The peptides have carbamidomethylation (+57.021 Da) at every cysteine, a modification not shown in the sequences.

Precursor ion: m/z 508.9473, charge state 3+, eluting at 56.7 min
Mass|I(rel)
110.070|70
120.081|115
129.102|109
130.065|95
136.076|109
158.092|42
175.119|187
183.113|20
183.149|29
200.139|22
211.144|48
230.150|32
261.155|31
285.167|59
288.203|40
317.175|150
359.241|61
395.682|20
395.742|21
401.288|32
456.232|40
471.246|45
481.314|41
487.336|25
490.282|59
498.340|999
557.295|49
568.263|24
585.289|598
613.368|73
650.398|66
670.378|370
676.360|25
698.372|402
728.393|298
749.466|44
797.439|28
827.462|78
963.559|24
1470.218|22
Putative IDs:
1. RQWNLVDDPLLR: 99%
Modifications: none
Formula: C68H109N21O19
Calculated mass: 1523.8209 Da
Precursor mass error: -0.5 ppm
Bond coverage: 10 of 11
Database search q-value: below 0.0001
Order not fixed by the main ion series: R1-Q2
Ions assigned: y1-NH3+ (158.092), y1+ (175.119), PL-CO internal (183.149), PL internal (211.144), b2+ (285.167), y2+ (288.203), y3+ (401.288), b3+ (471.246), y4-NH3+ (481.314), y4+ (498.340), a4+ (557.295), b4-NH3+ (568.263), b4+ (585.289), y5+ (613.368), a5+ (670.378), y11-NH3++ (676.360), b5+ (698.372), y6+ (728.393), b6+ (797.439), y7+ (827.462)

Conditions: The sample was obtained from Schistosoma mansoni. Recorded for this sample: material: esophageal fragment; time: adult, 45 days after mouse infection. Digestion of the proteins employed trypsin.